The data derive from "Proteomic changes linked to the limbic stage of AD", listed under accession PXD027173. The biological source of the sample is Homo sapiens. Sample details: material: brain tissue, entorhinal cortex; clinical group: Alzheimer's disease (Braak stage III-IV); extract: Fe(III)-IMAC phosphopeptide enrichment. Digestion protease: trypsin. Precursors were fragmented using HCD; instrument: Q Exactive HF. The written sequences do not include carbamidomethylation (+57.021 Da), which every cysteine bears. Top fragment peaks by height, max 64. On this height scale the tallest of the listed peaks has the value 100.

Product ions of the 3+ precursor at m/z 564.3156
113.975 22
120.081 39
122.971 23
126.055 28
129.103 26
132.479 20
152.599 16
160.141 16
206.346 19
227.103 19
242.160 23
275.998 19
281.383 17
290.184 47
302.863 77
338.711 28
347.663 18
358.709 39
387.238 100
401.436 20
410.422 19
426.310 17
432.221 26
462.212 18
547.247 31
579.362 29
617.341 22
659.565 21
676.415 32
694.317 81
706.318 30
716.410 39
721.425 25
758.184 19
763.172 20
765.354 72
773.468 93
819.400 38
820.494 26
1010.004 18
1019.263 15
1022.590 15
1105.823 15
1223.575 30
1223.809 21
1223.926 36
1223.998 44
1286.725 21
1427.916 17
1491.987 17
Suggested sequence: KT[Phospho]PELGIVPPPPIPR 90%
PTMs: phosphorylation on T2; Bonds covered: 5 of 14; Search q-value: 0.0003; Organism: Homo sapiens; Observed mass: 1689.925 Da; Order not fixed by the main ion series: K1-G6, P11-R15
Peaks accounted for:
290.184  y(5) 2+
338.711  y(6) 2+
387.238  y(7) 2+
579.362  y(5)
676.415  y(6)
706.318  b(6)
721.425  b(7)-H3PO4
773.468  y(7)
819.400  b(7)
820.494  b(8)-H3PO4